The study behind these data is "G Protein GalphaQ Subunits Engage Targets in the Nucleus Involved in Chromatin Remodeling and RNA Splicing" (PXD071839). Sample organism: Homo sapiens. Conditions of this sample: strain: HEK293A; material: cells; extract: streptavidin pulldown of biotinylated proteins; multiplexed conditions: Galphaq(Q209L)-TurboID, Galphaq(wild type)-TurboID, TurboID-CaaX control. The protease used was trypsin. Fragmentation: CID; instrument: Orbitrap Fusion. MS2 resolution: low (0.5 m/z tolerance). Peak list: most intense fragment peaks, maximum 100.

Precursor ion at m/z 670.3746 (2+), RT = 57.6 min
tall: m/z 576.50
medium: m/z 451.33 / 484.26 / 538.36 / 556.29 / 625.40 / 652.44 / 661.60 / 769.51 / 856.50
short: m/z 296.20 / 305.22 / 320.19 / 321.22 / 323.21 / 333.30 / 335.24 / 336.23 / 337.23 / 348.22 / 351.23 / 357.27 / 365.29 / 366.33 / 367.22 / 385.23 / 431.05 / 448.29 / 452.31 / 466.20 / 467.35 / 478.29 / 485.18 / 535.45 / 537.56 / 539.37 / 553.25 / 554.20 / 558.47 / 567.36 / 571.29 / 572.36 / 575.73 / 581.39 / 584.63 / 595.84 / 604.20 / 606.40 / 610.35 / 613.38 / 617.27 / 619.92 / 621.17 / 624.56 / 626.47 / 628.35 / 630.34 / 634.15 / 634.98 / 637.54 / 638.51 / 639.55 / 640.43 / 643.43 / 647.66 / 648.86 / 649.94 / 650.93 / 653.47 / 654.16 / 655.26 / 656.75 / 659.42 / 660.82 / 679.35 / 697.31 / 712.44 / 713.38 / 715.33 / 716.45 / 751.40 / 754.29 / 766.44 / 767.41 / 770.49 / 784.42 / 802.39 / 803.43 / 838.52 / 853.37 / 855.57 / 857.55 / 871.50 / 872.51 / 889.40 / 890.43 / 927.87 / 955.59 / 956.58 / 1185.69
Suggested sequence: TSPVVSGSSSK[TMTpro] (confidence 99%)
Modifications: a TMTpro tag on K11 | Chemical formula: C50[13C]7H99N13[15N]2O21 | Calculated mass: 1338.7315 Da | Precursor mass error: +2.3 ppm | Backbone bonds with an ion: 8 of 10 | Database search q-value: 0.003 | Species: Homo sapiens | Measured neutral mass: 1338.735 Da | Order not shown by the fragments: T1-S2, P3-V4
Ions assigned: 357.27 (a4), 367.22 (b4-H2O), 385.23 (b4), 451.33 (y1), 452.31 (y1 isotope), 466.20 (b5-H2O), 467.35 (b5-H2O isotope), 484.26 (b5), 485.18 (b5 isotope), 538.36 (y2), 539.37 (y2 isotope), 553.25 (b6-H2O), 554.20 (b6-H2O isotope), 571.29 (b6), 572.36 (b6 isotope), 576.50 (y9++), 610.35 (b7-H2O), 625.40 (y3), 626.47 (y3 isotope), 628.35 (b7), 661.60 (parent-H2O++), 697.31 (b8-H2O), 712.44 (y4), 713.38 (y4 isotope), 715.33 (b8), 716.45 (b8 isotope), 751.40 (y5-H2O), 769.51 (y5), 770.49 (y5 isotope), 784.42 (b9-H2O), 802.39 (b9), 803.43 (b9 isotope), 838.52 (y6-H2O), 856.50 (y6), 857.55 (y6 isotope), 871.50 (b10-H2O), 872.51 (b10-H2O isotope), 889.40 (b10), 890.43 (b10 isotope), 955.59 (y7), 956.58 (y7 isotope)